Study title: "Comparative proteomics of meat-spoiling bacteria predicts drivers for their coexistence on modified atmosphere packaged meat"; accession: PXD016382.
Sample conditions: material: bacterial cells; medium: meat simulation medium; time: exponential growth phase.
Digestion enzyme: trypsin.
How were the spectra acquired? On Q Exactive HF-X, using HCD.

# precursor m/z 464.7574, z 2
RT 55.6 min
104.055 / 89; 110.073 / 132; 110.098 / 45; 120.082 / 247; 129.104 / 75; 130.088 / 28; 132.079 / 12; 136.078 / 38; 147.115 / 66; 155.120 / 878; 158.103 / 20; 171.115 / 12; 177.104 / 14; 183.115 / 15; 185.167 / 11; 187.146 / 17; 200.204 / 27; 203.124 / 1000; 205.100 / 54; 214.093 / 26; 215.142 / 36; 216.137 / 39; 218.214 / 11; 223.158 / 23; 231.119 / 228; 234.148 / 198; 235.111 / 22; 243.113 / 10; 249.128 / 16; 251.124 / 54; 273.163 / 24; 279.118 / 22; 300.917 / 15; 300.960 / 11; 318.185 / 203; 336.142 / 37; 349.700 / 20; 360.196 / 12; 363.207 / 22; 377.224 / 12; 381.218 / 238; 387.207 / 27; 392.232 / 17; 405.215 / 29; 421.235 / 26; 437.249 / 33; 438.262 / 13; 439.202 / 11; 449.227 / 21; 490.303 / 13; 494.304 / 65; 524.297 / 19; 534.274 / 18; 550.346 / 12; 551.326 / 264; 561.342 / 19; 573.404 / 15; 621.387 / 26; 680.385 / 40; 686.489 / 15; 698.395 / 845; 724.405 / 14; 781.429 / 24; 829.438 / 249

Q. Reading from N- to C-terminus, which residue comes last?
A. That is lysine (K).

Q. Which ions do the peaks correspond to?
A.
- immonium M, 104.055
- immonium F, 120.082
- y1-H2O, 129.104
- y1-NH3, 130.088
- y1, 147.115
- internal GL, 171.115
- internal FG-CO, 177.104
- a2, 203.124
- internal FG, 205.100
- y2-H2O, 216.137
- b2, 231.119
- y2, 234.148
- internal FS, 235.111
- internal MF-CO, 251.124
- internal MF, 279.118
- internal FGL, 318.185
- internal MFG, 336.142
- y6^2, 349.700
- y3-H2O, 363.207
- y3, 381.218
- internal GLFS, 405.215
- internal MFGL, 449.227
- y4, 494.304
- y5, 551.326
- y6-H2O, 680.385
- y6, 698.395
- y7, 829.438

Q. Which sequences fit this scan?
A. VMFGLFSK - secure

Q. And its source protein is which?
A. Phosphonate ABC transporter ATP-binding protein (phnC, A0AB35FWB8, Leuconostoc gelidum), residues 113 to 120 (shared; other genes: 1).

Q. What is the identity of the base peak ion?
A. The annotation at m/z 203.124 is a2, which stands for the first 2 residues (VM), charge 1+, minus CO.

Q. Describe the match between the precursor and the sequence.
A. The error is +12.3 ppm, given a calculated m/z of 464.7517.

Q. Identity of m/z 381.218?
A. m/z 381.218 represents y3, namely the last 3 residues (FSK), charge 1+.